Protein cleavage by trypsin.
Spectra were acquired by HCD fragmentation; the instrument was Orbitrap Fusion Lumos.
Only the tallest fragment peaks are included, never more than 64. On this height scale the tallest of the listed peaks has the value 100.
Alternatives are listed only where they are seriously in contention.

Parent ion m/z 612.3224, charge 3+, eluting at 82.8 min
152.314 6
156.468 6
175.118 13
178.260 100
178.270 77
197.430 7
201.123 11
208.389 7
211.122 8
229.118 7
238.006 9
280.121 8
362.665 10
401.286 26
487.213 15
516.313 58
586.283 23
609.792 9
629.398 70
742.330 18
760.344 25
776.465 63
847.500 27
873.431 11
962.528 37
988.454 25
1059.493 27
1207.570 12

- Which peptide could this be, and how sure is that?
  KNDEVSSLDAFLDLIR (0.99)

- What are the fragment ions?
  629.398 y5; 776.465 y6; 516.313 y4; 962.528 y8; 1059.493 b10; 847.500 y7; 401.286 y3; 760.344 b7; 988.454 b9; 586.283 b5; 742.330 b7-18; 487.213 b4; 175.118 y1; 873.431 b8; 201.123 int SL; 229.118 int EV